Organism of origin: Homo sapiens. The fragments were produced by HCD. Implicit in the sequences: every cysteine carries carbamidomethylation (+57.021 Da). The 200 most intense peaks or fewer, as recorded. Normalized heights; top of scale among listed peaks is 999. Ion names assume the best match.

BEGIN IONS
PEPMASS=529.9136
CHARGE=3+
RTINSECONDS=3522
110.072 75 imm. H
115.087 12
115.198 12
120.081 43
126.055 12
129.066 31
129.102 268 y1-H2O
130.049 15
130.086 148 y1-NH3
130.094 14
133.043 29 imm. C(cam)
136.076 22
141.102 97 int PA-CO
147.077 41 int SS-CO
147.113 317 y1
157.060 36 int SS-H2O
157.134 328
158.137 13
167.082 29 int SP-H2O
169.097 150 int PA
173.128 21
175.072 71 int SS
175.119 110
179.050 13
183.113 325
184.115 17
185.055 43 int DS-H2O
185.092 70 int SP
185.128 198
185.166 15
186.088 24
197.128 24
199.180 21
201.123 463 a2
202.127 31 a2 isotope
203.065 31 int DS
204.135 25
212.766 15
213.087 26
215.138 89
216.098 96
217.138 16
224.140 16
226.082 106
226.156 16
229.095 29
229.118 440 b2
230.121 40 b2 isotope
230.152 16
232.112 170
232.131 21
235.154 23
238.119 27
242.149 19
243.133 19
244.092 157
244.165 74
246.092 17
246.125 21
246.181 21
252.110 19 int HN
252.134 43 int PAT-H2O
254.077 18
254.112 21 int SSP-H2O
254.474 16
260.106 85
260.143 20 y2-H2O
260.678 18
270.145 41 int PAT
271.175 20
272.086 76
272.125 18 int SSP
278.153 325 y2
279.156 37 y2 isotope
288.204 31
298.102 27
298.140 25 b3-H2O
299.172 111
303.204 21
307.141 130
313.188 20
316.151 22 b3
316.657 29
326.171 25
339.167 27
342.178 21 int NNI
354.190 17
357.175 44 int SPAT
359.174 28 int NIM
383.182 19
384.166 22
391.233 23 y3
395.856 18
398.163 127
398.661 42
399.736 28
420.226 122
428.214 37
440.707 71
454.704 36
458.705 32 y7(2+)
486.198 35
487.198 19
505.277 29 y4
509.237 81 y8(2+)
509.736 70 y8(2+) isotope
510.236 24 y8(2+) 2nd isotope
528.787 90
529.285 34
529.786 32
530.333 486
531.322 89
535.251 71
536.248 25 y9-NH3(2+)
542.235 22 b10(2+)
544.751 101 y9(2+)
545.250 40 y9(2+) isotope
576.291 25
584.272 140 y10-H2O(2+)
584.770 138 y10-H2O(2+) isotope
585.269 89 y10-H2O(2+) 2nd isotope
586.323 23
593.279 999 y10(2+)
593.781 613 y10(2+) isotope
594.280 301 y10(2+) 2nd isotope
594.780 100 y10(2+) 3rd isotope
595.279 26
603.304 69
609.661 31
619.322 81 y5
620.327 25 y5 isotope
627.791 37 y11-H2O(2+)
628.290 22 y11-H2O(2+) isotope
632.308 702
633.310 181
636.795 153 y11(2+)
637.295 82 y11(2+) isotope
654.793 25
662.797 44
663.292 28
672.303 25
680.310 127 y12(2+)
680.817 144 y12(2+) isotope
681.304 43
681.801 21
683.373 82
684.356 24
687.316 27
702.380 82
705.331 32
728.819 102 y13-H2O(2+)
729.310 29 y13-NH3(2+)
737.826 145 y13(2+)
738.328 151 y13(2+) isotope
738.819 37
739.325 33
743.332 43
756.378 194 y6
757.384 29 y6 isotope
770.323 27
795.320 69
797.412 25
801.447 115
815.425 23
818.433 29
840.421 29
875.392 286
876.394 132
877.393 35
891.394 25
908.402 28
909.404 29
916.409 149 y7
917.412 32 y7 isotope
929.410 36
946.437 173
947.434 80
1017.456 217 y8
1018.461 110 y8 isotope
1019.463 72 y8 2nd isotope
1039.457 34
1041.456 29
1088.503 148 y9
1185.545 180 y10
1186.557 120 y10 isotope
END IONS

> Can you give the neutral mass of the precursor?
M = (m/z − 1.00728) × 3 = 1586.719 Da.

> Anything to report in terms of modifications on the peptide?
None.

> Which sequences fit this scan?
LDSSPATCHNNIMK
Est. probability: 99%

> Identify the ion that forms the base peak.
The peak at m/z 593.279 is the ion y10(2+), which here means the last 10 residues (PATCHNNIMK), charge 2+.

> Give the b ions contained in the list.
b2, b3 and b10.